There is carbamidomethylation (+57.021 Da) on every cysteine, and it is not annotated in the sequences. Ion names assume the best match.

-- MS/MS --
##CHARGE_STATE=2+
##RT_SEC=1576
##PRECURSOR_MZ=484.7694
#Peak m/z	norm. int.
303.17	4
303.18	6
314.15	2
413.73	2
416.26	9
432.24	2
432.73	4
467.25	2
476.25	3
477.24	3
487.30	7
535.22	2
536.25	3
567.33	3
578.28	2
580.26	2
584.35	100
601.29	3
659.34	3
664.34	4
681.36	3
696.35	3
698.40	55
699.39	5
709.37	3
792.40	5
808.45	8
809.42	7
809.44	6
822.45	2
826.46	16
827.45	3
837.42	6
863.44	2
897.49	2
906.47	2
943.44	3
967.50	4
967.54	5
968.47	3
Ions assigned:
* 584.35 = y5
* 698.40 = y6
* 826.46 = y7
* 416.26 = y3
* 487.30 = y4
* 809.42 = y7-NH3
* 303.18 = y2
* 476.25 = p-NH3++
* 567.33 = y5-NH3
* 536.25 = b6-NH3
* 681.36 = y6-NH3
* 897.49 = y8
* 413.73 = y7++
* 314.15 = AQN internal
Proposed sequence: AAQNPALQR
Match probability: 99%
Theoretical neutral mass: 967.5199 Da | Precursor mass error: +4.5 ppm | Share of listed intensity explained: 70% | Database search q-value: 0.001 | Order taken from the database: Q8-R9

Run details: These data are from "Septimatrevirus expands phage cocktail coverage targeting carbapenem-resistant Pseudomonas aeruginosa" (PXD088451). Proteolysis: trypsin. The measurements were made on timsTOF HT.